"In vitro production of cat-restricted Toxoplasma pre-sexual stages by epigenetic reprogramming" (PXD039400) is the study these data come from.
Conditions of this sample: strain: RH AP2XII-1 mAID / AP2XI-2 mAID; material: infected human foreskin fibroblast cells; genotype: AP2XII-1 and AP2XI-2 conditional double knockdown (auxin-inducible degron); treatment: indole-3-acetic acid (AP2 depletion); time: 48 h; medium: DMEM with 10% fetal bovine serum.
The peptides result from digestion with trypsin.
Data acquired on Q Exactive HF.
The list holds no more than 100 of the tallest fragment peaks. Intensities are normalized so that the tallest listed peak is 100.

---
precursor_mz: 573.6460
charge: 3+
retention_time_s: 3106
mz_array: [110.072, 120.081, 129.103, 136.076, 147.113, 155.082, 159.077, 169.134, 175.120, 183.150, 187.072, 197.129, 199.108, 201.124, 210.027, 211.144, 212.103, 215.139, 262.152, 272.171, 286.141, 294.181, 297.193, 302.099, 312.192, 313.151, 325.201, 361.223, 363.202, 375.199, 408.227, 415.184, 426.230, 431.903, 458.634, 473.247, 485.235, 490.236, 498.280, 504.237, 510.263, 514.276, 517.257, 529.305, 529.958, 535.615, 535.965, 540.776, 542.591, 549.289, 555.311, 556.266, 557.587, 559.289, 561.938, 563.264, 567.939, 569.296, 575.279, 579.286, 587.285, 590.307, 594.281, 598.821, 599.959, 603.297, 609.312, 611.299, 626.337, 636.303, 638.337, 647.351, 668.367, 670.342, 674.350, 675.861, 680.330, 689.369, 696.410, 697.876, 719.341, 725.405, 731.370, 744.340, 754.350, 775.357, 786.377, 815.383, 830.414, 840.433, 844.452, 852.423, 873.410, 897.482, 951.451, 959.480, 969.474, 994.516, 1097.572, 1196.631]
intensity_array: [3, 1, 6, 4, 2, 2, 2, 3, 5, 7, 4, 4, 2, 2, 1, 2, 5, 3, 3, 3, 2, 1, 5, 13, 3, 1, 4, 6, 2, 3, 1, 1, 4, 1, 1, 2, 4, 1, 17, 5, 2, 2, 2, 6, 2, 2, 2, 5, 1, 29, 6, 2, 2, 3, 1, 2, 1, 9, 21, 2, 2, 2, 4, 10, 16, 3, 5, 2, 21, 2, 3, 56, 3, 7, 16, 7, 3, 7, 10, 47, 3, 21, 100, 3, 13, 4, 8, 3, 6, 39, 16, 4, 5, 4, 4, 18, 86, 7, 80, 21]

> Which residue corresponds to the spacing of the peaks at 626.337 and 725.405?
gap=99.068; residue=valine (V); residue mass=99.068

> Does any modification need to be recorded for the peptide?
The answer is no.

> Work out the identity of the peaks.
110.072: Imm-H, 155.082: internal GP, 169.134: internal PV-CO, 175.120: y(1), 183.150: internal PI-CO, 197.129: internal PV, 199.108: internal TP, 211.144: internal PI, 212.103: b(3), 215.139: internal IT, 262.152: y(2), 294.181: internal PIT-H2O, 312.192: internal PIT, 361.223: y(3), 363.202: y(6) 2+, 408.227: b(5)-H2O, 426.230: b(5), 485.235: y(8) 2+, 498.280: y(4), 540.776: y(9)-NH3 2+, 549.289: y(9) 2+, 569.296: internal PVKED, 590.307: y(10)-NH3 2+, 598.821: y(10) 2+, 609.312: y(5)-NH3, 626.337: y(5), 638.337: y(11)-H2O 2+, 647.351: y(11) 2+, 689.369: y(12)-NH3 2+, 697.876: y(12) 2+, 725.405: y(6), 840.433: y(7), 951.451: y(8)-H2O, 969.474: y(8), 994.516: b(10), 1097.572: y(9), 1196.631: y(10)

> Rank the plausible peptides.
GGPITPVKEDVQHVSR
ID confidence: confident, 99%

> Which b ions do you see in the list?
b3, b5 and b10.

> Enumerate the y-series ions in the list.
y1, y2, y3, y4, y5, y6, y7, y8, y9, y10, y11 and y12.